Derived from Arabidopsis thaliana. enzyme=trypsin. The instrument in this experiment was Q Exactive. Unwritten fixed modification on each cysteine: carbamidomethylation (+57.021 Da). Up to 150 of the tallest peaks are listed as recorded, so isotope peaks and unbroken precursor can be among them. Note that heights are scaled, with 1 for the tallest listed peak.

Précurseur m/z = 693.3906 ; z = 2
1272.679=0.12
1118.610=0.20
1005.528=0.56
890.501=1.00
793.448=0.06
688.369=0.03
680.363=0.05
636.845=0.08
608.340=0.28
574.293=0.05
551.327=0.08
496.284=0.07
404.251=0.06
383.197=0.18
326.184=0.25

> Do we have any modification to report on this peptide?
Negative.

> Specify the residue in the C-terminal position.
K (lysine).

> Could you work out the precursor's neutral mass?
The neutral mass is 1384.767 Da, from (m/z − 1.00728) × 2.

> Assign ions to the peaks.
404.251 [y4], 551.327 [y5], 680.363 [y6], 793.448 [y7], 890.501 [y8], 1005.528 [y9], 1118.610 [y10], 608.340 [y11++], 1272.679 [y12], 636.845 [y12++], 496.284 [b5], 574.293 [internal PLEFS]

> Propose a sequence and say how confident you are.
IGPLDPLEFSLGK, very high

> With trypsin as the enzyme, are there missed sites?
No missed cleavages.

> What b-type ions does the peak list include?
b5.